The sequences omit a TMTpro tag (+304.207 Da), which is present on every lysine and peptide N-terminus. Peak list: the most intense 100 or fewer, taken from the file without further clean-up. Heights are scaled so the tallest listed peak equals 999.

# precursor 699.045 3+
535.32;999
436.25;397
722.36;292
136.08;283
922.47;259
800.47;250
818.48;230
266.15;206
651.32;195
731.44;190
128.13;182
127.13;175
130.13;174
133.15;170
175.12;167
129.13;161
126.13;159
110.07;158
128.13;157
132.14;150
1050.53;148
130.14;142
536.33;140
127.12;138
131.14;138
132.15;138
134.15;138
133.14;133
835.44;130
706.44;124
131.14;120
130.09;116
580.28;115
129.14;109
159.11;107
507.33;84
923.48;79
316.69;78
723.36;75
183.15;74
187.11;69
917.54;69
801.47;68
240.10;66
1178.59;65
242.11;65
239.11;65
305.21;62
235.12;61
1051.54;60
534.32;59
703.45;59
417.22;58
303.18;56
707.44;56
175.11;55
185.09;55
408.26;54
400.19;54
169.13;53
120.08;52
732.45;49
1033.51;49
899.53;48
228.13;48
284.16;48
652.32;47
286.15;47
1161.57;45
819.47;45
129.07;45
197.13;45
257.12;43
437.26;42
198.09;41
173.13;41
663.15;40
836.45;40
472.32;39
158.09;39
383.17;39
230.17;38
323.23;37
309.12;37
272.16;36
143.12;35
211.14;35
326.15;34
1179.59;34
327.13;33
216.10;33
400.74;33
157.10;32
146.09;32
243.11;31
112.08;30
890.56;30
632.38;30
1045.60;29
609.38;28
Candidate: MVPVSVQQSLAAYNQR 99%
Calculated monoisotopic mass: 2094.1216 Da
Share of listed intensity explained: 82%
Source protein: Programmed cell death 6-interacting protein (PDCD6IP, Q8WUM4)
Measured neutral mass: 2094.113 Da
Assignments:
| m/z | ion |
|---|---|
| 175.12 | y1 +R |
| 303.18 | y2 +Q |
| 417.22 | y3 +N |
| 580.28 | y4 +Y |
| 651.32 | y5 +A |
| 722.36 | y6 +A |
| 835.44 | y7 +L |
| 922.47 | y8 +S |
| 1050.53 | y9 +Q |
| 1178.59 | y10 +Q |
| 436.25 | b1 +M |
| 535.32 | b2 +V |
| 632.38 | b3 +P |
| 731.44 | b4 +V |
| 818.48 | b5 +S |
| 917.54 | b6 +V |
| 1045.60 | b7 +Q |
| 158.09 | y1-NH3 |
| 286.15 | y2-NH3 |
| 400.19 | y3-NH3 |
| 1033.51 | y9-NH3 |
| 1161.57 | y10-NH3 |
| 800.47 | b5-H2O |
| 899.53 | b6-H2O |
| 408.26 | a1 |
| 507.33 | a2 |
| 703.45 | a4 |
| 159.11 | int(VS-CO) |
| 169.13 | int(VP-CO) |
| 187.11 | int(VS) |
| 197.13 | int(VP) |
| 198.09 | int(QS-H2O) |
| 216.10 | int(QS) |
| 228.13 | int(VQ) |
| 243.11 | int(NQ) |
| 257.12 | int(QQ) |
| 266.15 | int(PVS-H2O) |
| 272.16 | int(SLA) |
| 284.16 | int(PVS) |
| 136.08 | immonium Y |
| 305.21 | intact tag |
| 126.13 | reporter ion |
| 127.12 | reporter ion |
| 127.13 | reporter ion |
| 128.13 | reporter ion |
| 128.13 | reporter ion |
| 129.13 | reporter ion |
| 129.14 | reporter ion |
| 130.13 | reporter ion |
| 130.14 | reporter ion |
| 131.14 | reporter ion |
| 131.14 | reporter ion |
| 132.14 | reporter ion |
| 132.15 | reporter ion |
| 133.14 | reporter ion |
| 133.15 | reporter ion |
| 134.15 | reporter ion |
| 437.26 | b1 iso1 |
| 536.33 | b2 iso1 |
| 652.32 | y5 iso1 |
| 723.36 | y6 iso1 |
| 732.45 | b4 iso1 |
| 801.47 | b5-H2O iso1 |
| 836.45 | y7 iso1 |
| 923.48 | y8 iso1 |
| 1051.54 | y9 iso1 |
| 1179.59 | y10 iso1 |

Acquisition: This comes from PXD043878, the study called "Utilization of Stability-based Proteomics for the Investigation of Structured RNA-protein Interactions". Source species: Homo sapiens. The sample: strain: LNCaP; material: nuclear lysate. The digest was prepared with trypsin. Instrument used: Orbitrap Exploris 480. Fragmentation used: HCD.